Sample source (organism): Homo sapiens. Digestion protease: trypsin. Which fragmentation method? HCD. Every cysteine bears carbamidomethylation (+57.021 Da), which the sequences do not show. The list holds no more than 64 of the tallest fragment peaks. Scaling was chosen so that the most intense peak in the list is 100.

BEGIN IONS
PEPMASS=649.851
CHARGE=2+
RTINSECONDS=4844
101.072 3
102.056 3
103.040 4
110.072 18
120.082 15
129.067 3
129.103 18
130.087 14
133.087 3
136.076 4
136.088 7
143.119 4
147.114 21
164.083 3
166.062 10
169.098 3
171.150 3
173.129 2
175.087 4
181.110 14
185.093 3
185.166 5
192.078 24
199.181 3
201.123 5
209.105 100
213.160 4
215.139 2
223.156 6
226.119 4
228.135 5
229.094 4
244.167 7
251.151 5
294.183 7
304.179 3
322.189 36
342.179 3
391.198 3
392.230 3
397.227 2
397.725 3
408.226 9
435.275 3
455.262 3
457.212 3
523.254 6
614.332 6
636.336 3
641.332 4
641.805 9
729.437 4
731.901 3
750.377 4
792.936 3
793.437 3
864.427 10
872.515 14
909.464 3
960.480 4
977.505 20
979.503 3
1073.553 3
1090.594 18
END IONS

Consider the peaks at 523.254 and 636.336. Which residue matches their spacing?
The gap comes to 113.082. The residue that fits is leucine or isoleucine (L/I), residue mass 113.084.

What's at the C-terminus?
Lysine (K)

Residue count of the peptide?
11 amino acid residues.

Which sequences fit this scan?
AHILNNLDNFK, 99%

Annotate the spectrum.
b2: 209.11
b3: 322.19
y1: 147.11
y8: 977.51
y1-H2O: 129.10
imm. H: 110.07
y9: 1090.59
imm. F: 120.08
y1-NH3: 130.09
a2: 181.11
y7: 864.43
y3: 408.23
y2: 294.18
internal HI-CO: 223.16
y4: 523.25
y10++: 614.33
internal LN: 228.14
internal HI: 251.15
y6: 750.38
parent-NH3++: 641.33
y8-NH3: 960.48
internal NN: 229.09
y5: 636.34
b3-H2O: 304.18
y3-NH3: 391.20
b4: 435.28
internal ILNN: 455.26
internal LNN: 342.18

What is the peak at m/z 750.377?
Ion y6 is the peak at m/z 750.377: the last 6 residues (NLDNFK), charge 1+.